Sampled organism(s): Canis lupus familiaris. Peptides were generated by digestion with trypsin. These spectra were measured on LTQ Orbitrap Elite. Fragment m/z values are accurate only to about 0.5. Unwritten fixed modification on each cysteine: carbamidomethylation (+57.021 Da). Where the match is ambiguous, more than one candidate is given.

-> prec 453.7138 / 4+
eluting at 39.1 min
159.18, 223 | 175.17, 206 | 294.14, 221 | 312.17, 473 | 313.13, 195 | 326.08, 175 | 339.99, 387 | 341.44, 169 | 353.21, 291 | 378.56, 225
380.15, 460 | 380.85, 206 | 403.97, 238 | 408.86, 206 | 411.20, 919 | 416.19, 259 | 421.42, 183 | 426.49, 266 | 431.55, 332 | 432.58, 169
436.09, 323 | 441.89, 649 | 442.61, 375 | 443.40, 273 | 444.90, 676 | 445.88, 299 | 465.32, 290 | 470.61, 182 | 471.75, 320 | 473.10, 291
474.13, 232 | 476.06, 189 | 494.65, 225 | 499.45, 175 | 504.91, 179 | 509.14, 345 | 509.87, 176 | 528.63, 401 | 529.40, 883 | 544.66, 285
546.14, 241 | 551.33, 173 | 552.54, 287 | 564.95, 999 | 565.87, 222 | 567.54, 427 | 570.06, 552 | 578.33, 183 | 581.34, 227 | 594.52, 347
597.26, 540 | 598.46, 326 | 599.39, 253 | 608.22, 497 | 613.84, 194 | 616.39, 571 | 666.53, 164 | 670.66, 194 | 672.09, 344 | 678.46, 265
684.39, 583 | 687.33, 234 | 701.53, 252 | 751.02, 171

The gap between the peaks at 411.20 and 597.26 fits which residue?
Observed 186.06, residue mass 186.08, matched to tryptophan (W).

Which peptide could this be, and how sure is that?
REYHNDNQASWVHR, 0.99

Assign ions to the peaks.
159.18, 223 [imm. W] | 175.17, 206 [y1] | 294.14, 221 [none] | 312.17, 473 [y2] | 313.13, 195 [none] | 326.08, 175 [none] | 339.99, 387 [none] | 341.44, 169 [none] | 353.21, 291 [none] | 378.56, 225 [none]
380.15, 460 [none] | 380.85, 206 [none] | 403.97, 238 [none] | 408.86, 206 [none] | 411.20, 919 [y3] | 416.19, 259 [none] | 421.42, 183 [none] | 426.49, 266 [none] | 431.55, 332 [none] | 432.58, 169 [none]
436.09, 323 [none] | 441.89, 649 [none] | 442.61, 375 [y7++] | 443.40, 273 [none] | 444.90, 676 [none] | 445.88, 299 [none] | 465.32, 290 [b7++] | 470.61, 182 [none] | 471.75, 320 [none] | 473.10, 291 [none]
474.13, 232 [none] | 476.06, 189 [none] | 494.65, 225 [none] | 499.45, 175 [y8++] | 504.91, 179 [none] | 509.14, 345 [none] | 509.87, 176 [none] | 528.63, 401 [none] | 529.40, 883 [b8++] | 544.66, 285 [none]
546.14, 241 [none] | 551.33, 173 [none] | 552.54, 287 [none] | 564.95, 999 [b9++] | 565.87, 222 [none] | 567.54, 427 [none] | 570.06, 552 [none] | 578.33, 183 [none] | 581.34, 227 [none] | 594.52, 347 [none]
597.26, 540 [y4] | 598.46, 326 [none] | 599.39, 253 [none] | 608.22, 497 [b10++] | 613.84, 194 [y10++] | 616.39, 571 [none] | 666.53, 164 [none] | 670.66, 194 [none] | 672.09, 344 [none] | 678.46, 265 [none]
684.39, 583 [y5] | 687.33, 234 [none] | 701.53, 252 [b11++] | 751.02, 171 [b12++]

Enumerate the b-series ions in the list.
b7, b8, b9, b10, b11 and b12.

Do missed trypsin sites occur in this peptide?
Yes, 1: after R1.

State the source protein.
Phospholipase A2 (PLA2G4A, A0A8C0LRN9), residues 454 to 467.